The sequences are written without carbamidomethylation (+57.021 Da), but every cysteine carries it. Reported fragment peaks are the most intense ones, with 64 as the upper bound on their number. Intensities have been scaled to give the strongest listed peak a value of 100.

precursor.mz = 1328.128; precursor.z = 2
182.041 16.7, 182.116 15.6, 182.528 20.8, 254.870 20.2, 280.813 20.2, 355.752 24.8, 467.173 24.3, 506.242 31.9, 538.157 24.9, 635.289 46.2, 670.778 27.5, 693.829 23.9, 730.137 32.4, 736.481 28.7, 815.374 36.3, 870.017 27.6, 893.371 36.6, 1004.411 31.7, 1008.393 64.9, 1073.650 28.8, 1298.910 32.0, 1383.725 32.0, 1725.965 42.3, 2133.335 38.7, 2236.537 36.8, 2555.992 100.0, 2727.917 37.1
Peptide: ENGFTGWTETSVKENKNINEAMR
Confidence: uncertain
Neutral mass: 2654.241 Da
Fragment assignments: 893.371 b8, 506.242 y4, 1004.411 b9-18

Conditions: Sampled organism(s): Mus musculus. Sample conditions: material: RNA pull-down eluate from differentiated neuronal cell lysate; extract: desthiobiotinylated RNA affinity purification. Digested with trypsin. Tandem mass spectra were obtained on Q Exactive HF. The software merged each recognised isotope cluster into one peak at charge 1.